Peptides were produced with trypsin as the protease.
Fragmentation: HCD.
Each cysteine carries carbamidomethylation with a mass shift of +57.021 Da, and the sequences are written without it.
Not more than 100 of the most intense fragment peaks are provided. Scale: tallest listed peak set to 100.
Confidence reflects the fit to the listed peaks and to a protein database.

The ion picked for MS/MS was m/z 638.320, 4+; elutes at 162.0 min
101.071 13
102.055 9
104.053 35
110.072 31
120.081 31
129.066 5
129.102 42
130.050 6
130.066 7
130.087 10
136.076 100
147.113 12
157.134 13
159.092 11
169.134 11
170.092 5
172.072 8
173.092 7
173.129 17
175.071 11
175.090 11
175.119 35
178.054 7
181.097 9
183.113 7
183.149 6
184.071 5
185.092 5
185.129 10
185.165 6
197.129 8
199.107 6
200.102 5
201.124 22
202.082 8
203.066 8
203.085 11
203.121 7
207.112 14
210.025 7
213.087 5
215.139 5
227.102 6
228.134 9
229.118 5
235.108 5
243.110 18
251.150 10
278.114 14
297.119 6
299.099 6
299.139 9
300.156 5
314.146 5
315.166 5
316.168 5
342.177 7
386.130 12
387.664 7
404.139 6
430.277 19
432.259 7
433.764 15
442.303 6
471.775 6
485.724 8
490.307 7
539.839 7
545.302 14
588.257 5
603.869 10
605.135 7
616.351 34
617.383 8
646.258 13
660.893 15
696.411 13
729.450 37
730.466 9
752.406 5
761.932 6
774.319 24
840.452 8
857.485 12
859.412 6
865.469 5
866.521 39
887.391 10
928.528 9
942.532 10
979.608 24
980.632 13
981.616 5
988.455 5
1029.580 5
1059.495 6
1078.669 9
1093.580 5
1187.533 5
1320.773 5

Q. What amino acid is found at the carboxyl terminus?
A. R, that is, arginine.

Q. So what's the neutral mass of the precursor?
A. 2549.251 Da = 4 × (m/z − 1.00728).

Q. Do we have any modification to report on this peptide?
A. No modifications to list.

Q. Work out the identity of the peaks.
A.
y1 175.12
y3 432.26
y6 729.45
y7 866.52
y7^2 433.76
y8 979.61
y8^2 490.31
y9 1078.67
y9^2 539.84
y11^2 603.87
y12 1320.77
y12^2 660.89
y13^2 696.41
y14^2 761.93
b2 203.07
b4 404.14
b6 588.26
b3-H2O 299.10
b4-H2O 386.13
a2 175.07
internal GAV 228.13
internal ANG 243.11
internal ANGA 314.15
internal NSL 315.17
internal NGAV 342.18
Imm-E 102.06
Imm-M 104.05
Imm-H 110.07
Imm-Y 136.08

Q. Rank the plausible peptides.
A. DSNSLAYYNMANGAVIHLALKER [0.90]

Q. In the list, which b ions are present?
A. b2, b4 and b6.

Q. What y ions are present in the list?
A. y1, y3, y6, y7, y8, y9, y11, y12, y13 and y14.

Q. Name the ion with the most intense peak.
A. Peak at m/z 136.076, assigned Imm-Y: the immonium ion of tyrosine.

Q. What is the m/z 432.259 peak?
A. m/z 432.259 is assigned as y3, that is, the last 3 residues (KER), charge 1+.